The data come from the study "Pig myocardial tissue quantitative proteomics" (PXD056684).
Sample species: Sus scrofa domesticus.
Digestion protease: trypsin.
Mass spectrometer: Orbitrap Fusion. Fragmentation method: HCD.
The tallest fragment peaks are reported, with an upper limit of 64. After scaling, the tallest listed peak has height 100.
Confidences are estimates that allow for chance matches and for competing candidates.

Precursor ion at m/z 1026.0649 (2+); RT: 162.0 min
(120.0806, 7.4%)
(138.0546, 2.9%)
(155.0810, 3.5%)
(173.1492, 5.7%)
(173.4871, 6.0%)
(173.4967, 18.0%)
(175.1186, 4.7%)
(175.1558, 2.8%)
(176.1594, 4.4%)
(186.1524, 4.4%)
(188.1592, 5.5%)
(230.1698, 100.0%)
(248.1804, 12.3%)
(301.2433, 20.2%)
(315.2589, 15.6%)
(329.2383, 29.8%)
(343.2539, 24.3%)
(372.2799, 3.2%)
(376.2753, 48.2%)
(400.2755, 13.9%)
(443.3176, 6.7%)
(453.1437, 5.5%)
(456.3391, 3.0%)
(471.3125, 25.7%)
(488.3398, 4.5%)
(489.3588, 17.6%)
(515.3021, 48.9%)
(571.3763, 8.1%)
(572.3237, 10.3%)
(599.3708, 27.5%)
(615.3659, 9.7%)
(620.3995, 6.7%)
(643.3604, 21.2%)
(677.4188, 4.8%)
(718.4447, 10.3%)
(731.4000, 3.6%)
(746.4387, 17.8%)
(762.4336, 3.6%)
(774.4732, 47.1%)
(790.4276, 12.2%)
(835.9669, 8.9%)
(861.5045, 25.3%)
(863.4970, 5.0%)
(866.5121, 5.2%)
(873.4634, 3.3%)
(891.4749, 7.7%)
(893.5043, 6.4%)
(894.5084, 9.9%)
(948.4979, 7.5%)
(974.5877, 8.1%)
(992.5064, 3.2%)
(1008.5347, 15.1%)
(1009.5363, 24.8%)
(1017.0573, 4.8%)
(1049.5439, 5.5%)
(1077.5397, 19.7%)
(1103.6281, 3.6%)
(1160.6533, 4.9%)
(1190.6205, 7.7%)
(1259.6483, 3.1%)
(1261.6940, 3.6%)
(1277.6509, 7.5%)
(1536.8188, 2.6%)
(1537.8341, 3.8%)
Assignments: 230.1698 = tag ion, 515.3021 = b3, 376.2753 = y1, 774.4732 = y5, 329.2383 = b1, 861.5045 = y6, 643.3604 = b5, 301.2433 = a1, 1077.5397 = b9, 489.3588 = y2, 400.2755 = b2, 790.4276 = b6, 572.3237 = b4, 615.3659 = a5, 974.5877 = y7, 1190.6205 = b10, 891.4749 = b7, 948.4979 = b8, 1277.6509 = b11, 120.0806 = F immonium, 620.3995 = y3, 1049.5439 = a9, 1160.6533 = y9, 1017.0573 = precursor-H2O 2+, 677.4188 = y4, 1537.8341 = y13 isotope, 731.4000 = y12-H2O 2+, 1261.6940 = y10, 762.4336 = a6, 1103.6281 = y8, 155.0810 = int PG, 873.4634 = b7-H2O, 372.2799 = a2, 1259.6483 = b11-H2O, 1536.8188 = y13
Match: [+229.1629]-VAN[+0.9840]GAFTGEISPGMIK[+229.1629]
Confidence: confident
Chemical formula: C86[13C]8H153N19[15N]2O27S
Mass error: -1.1 ppm
Matched intensity: 64%
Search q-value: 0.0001
Residues whose order the peaks leave open: none